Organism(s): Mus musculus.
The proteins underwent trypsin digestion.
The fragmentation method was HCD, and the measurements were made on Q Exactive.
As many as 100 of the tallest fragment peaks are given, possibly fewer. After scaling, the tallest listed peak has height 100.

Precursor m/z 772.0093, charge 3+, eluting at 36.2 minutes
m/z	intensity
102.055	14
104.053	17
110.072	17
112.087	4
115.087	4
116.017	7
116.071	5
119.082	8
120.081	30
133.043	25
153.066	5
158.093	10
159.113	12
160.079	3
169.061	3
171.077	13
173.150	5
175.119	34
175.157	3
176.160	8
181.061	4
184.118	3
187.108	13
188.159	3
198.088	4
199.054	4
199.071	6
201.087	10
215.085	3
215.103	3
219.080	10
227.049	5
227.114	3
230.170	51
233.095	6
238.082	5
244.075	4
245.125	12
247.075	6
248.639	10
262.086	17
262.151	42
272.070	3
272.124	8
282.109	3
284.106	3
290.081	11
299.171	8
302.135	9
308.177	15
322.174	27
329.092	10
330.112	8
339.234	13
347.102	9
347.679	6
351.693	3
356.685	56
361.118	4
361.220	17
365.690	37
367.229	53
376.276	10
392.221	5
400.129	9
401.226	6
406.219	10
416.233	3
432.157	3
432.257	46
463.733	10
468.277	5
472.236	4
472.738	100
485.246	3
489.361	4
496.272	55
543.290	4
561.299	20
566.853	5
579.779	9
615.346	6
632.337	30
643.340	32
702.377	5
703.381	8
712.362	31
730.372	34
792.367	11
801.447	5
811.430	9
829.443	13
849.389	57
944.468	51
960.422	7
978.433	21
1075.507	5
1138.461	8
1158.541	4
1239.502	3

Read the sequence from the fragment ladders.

With m/z 772.0093 and charge 3+, the precursor has a neutral mass of 2313.006 Da.

y series (read from the C-terminus; start 19.018, water plus a proton):
y1 175.119: +156.101 = R
y2 262.151: +87.032 = S
y3 361.220: +99.069 = V
y4 432.257: +71.037 = A
y5 561.299: +129.042 = E
y6 632.337: +71.038 = A
y7 792.367: +160.030 = C(+57.02)
y8 849.389: +57.022 = G
y9 978.433: +129.044 = E
y10 1138.461: +160.028 = C(+57.02)
y11 1239.502: +101.041 = T
From the end of the y ladder to the whole peptide (MH+): 1074.51 = a stretch of undetermined residues

From a start of one proton (1.007), the b ions read from the N-terminal end:
b1 367.229: +366.222 = H with the terminal +229.16
b2 496.272: +129.043 = E
b3 643.340: +147.068 = F
b4 730.372: +87.032 = S
b5 829.443: +99.071 = V
b6 944.468: +115.025 = D
b7 1075.507: +131.039 = M

The assignment is [TMT6plex]-HEFSVDMTC[Carbamidomethyl]EGC[Carbamidomethyl]AEAVSR, and calculation gives its mass as 2313.003 Da.

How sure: very strong
Matched peaks: b6++ at 472.74 | y8+ at 849.39 | b4-H2O++ at 356.69 | b2+ at 496.27 | b1+ at 367.23 | b6+ at 944.47 | whole tag at 230.17 | y4+ at 432.26 | y2+ at 262.15 | b4++ at 365.69 | b4+ at 730.37 | y1+ at 175.12 | b3+ at 643.34 | b4-H2O+ at 712.36 | y6+ at 632.34 | imm(F) at 120.08 | b3++ at 322.17 | imm(C(cam)) at 133.04 | y9+ at 978.43 | y5+ at 561.30 | imm(H) at 110.07 | y3+ at 361.22 | imm(M) at 104.05 | int(TC[Carbamidomethyl]) at 262.09 | imm(E) at 102.06 | int(SV) at 187.11 | a1+ at 339.23 | b5+ at 829.44 | y2-NH3+ at 245.13 | int(SV-CO) at 159.11 | y7+ at 792.37 | int(C[Carbamidomethyl]E) at 290.08 | b2++ at 248.64 | b6-H2O++ at 463.73 | y1-NH3+ at 158.09 | int(AE) at 201.09 | int(C[Carbamidomethyl]EG-H2O) at 329.09 | int(DM-CO) at 219.08 | b5-H2O++ at 406.22 | b5-H2O+ at 811.43 | int(SVD) at 302.14 | int(C[Carbamidomethyl]EG) at 347.10 | b8-H2O++ at 579.78 | int(AEA) at 272.12 | y10+ at 1138.46 | y9-H2O+ at 960.42 | a3+ at 615.35 | int(MT) at 233.10 | int(DM) at 247.08 | a4+ at 702.38 | b7+ at 1075.51 | a2+ at 468.28 | a5+ at 801.45 | y5-H2O+ at 543.29 | imm(R-NH3) at 112.09 | int(C[Carbamidomethyl]AE) at 361.12 | b8-H2O+ at 1158.54 | int(TC[Carbamidomethyl]-H2O) at 244.08 | y11+ at 1239.50 | int(MT-H2O) at 215.09 | int(C[Carbamidomethyl]E-H2O) at 272.07 | int(C[Carbamidomethyl]AEA) at 432.16 | b1++ at 184.12 | int(VD) at 215.10